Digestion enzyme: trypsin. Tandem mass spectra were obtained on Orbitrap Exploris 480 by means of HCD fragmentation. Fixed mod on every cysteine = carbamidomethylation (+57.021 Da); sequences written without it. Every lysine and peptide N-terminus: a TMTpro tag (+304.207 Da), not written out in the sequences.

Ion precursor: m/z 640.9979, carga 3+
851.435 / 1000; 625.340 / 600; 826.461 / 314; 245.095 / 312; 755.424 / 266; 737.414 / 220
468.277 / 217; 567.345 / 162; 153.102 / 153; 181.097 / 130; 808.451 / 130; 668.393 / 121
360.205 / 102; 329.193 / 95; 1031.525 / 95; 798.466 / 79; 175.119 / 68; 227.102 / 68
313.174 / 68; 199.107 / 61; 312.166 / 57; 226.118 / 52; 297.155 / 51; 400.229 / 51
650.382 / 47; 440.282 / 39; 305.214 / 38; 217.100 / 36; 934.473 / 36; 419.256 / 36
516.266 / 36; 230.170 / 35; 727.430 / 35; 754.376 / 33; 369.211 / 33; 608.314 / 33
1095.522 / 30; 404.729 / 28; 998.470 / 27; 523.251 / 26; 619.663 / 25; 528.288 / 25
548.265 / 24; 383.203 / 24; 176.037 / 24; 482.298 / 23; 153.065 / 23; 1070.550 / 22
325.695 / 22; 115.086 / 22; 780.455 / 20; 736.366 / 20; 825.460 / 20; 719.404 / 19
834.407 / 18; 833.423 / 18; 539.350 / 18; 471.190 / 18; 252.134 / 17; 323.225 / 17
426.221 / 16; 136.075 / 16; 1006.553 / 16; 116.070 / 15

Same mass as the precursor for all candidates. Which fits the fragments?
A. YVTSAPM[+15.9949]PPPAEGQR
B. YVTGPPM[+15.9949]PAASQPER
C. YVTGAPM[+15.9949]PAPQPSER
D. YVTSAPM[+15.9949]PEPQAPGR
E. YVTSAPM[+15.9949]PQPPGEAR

Best fit: D
Series b and y, matched ions: 14 for A, 4 for B, 4 for C, 18 for D and 13 for E.

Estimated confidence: 99%
Marked peaks:
175.119: y1
329.193: y3
400.229: y4
528.288: y5
625.340: y6
313.174: y6++
754.376: y7
851.435: y8
426.221: y8++
998.470: y9
1095.522: y10
548.265: y10++
468.277: b1
567.345: b2
668.393: b3
755.424: b4
826.461: b5
1070.550: b7
312.166: y3-NH3
383.203: y4-NH3
608.314: y6-NH3
736.366: y7-H2O
833.423: y8-H2O
834.407: y8-NH3
934.473: y9-CH4SO
1031.525: y10-CH4SO
516.266: y10-CH4SO++
650.382: b3-H2O
737.414: b4-H2O
808.451: b5-H2O
1006.553: b7-CH4SO
440.282: a1
539.350: a2
727.430: a4
798.466: a5
619.663: precursor-CH4SO+++
199.107: int PE-CO
217.100: int PM[+15.9949]-CO
226.118: int PQ
227.102: int PE
245.095: int PM[+15.9949]
297.155: int PQA
471.190: int PM[+15.9949]PE
523.251: int PEPQA
136.075: imm Y
305.214: intact tag